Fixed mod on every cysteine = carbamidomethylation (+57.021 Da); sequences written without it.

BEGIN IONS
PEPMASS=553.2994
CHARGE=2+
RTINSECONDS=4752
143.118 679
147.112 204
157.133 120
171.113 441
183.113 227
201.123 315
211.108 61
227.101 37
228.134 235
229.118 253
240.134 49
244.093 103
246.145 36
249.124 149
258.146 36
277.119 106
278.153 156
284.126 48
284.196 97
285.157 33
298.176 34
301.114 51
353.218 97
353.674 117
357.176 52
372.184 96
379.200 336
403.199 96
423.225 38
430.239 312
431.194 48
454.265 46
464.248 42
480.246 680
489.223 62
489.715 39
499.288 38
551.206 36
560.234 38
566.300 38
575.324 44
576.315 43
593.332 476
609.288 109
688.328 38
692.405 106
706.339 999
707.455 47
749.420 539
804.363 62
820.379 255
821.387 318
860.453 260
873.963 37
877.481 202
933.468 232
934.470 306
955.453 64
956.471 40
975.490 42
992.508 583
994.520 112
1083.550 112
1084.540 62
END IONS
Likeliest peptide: IDQGVLTTMK
Probability correct: 99%
Elemental formula: C47H84N12O16S
Error: -0.6 ppm
Bonds covered: 9 of 9
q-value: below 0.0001
Protein match: HD-GYP domain-containing protein (Bd1762, Q6MM79)
Residues: 411-420
Taxon: Bdellovibrio bacteriovorus
Neutral mass: 1104.584 Da
Order not shown by the fragments: none
Ion assignments:
mz,ion
147.11,y1
201.12,a2
211.11,b2-H2O
229.12,b2
244.09,internal DQ
278.15,y2
285.16,internal QGV
301.11,internal DQG
357.18,b3
379.20,y3
430.24,y8-H2O^2
480.25,y4
575.32,y5-H2O
593.33,y5
692.41,y6
749.42,y7
860.45,y8-NH3
877.48,y8
992.51,y9

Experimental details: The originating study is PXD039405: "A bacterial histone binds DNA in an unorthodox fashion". Experimental condition: organism: Bdellovibrio bacteriovorus; material: cells; extract: whole cell extract; method: Q Exactive, HCD, 120 min gradient. Protease used: trypsin. Fragmentation type: HCD.